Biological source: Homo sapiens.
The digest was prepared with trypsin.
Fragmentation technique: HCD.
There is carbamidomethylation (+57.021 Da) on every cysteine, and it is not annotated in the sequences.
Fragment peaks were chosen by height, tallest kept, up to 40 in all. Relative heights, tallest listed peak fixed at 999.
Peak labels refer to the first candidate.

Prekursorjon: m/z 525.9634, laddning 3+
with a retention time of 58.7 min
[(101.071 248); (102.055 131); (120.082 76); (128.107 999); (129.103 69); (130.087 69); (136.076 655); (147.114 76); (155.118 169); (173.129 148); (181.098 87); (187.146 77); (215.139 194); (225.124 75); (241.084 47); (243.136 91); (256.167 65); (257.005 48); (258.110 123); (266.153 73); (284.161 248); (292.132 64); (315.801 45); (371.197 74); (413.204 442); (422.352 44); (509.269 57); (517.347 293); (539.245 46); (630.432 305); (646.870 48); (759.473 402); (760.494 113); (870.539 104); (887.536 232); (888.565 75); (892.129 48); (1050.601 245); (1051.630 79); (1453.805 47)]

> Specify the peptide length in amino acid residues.
12 residues in total.

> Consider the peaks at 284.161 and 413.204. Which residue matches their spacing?
Delta = 129.043; match: glutamate (E) (residue mass 129.043).

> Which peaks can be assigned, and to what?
{"147.114": "y1", "517.347": "y4", "630.432": "y5", "759.473": "y6", "887.536": "y7", "1050.601": "y8", "646.870": "y10++", "284.161": "b2", "413.204": "b3", "129.103": "y1-H2O", "130.087": "y1-NH3", "266.153": "b2-H2O", "509.269": "b4-NH3", "128.107": "a1", "256.167": "a2", "187.146": "internal LT-CO", "215.139": "internal LT", "225.124": "internal EI-H2O", "243.136": "internal EI", "258.110": "internal QE", "292.132": "internal YQ", "371.197": "internal QEI", "101.071": "imm Q", "102.055": "imm E", "136.076": "imm Y"}

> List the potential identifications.
[Acetyl]-LQEIYQELTRLK
Confidence: confident
Not ruled out: none found